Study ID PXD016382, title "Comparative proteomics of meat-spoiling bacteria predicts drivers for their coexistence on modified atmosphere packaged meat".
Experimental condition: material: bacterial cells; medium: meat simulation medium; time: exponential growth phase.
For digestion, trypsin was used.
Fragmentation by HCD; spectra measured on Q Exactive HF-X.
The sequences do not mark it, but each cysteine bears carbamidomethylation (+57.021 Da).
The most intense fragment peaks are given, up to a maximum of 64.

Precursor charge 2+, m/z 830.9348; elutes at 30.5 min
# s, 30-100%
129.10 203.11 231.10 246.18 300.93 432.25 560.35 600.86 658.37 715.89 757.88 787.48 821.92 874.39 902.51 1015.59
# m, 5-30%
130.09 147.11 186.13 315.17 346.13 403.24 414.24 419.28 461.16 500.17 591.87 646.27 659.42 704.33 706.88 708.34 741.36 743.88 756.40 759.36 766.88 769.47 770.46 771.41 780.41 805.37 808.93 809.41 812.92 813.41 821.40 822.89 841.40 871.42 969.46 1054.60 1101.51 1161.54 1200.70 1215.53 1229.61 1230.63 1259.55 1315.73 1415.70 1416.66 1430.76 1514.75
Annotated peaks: y1 +K at 147.11, y2 +V at 246.18, y4 +GE at 432.25, y5 +K at 560.35, y6 +V at 659.42, y7 +Q at 787.48, y8 +D at 902.51, y9 +L at 1015.59, y11 +GK at 1200.70, y11++ at 600.86, y12 +N(+0.98) at 1315.73, y12++ at 658.37, y13 +D at 1430.76, y13++ at 715.89, y14++ +E at 780.41, b2 +TE at 231.10, b3 +D at 346.13, b4 +N(+0.98) at 461.16, b6 +GK at 646.27, b7 +L at 759.36, b8 +D at 874.39, b10 +QV at 1101.51, b11 +K at 1229.61, b13 +GE at 1415.70, b13++ at 708.34, b14 +V at 1514.75, b14++ at 757.88, y1-H2O at 129.10, y1-NH3 at 130.09, y4-H2O at 414.24, y7-H2O at 769.47, y7-NH3 at 770.46, y13-H2O++ at 706.88, y14-H2O++ at 771.41, b5-H2O at 500.17, b7-H2O at 741.36, a2 at 203.11, precursor-H2O++ at 821.92, int GK at 186.13, int KGE at 315.17
Best hit: TEDN(+0.98)GKLDQVKGEVK
Estimated probability: 0.99
Modifications: deamidation on N4
Elemental formula: C69H117N19O28
Precursor error: +14.1 ppm
Matched intensity: 81%
Bonds covered: 12 of 14
Protein's organism: Carnobacterium divergens